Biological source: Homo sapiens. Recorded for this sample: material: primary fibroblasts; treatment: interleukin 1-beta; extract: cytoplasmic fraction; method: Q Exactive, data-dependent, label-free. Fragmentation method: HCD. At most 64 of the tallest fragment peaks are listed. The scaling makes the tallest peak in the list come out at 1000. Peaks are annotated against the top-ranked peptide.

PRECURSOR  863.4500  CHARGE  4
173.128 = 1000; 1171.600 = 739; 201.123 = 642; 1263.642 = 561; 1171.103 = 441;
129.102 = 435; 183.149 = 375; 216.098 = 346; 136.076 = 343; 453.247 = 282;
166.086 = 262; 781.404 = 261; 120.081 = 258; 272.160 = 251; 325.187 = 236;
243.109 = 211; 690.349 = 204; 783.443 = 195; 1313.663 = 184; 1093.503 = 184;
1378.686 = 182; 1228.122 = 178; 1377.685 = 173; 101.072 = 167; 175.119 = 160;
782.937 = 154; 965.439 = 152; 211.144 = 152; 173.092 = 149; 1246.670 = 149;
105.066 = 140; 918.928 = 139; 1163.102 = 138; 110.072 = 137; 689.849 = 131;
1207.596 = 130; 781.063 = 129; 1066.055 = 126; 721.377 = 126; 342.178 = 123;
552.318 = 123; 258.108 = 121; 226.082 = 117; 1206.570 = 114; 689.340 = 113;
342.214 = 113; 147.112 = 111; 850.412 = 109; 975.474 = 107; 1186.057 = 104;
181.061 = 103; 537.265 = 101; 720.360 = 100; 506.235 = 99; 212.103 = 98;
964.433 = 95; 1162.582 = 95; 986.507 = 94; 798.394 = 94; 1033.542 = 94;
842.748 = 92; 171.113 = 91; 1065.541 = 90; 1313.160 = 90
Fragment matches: imm(Q) = 101.072, imm(F) = 120.081, a2 = 173.128, b2 = 201.123, y2-H2O = 258.108, b3 = 272.160, int PLN = 325.187, int NQV = 342.178, int PLNQ = 453.247, y21+++ = 781.063, y21+++ iso1 = 781.404, y23+++ = 842.748, y17++ = 986.507, y19++ = 1065.541, y21-NH3++ = 1162.582, y21++ = 1171.103, y21++ iso1 = 1171.600, y22++ = 1228.122, y23++ = 1263.642, y24++ = 1313.160, y24++ iso1 = 1313.663
Candidates:
* TVATPLNQVANPNSAIFGGARPREEVVQKEQE at M+1: 75%
* TVATPLNQ[Deamidated]VANPNSAIFGGARPREEVVQKEQE: 10%
Species: Homo sapiens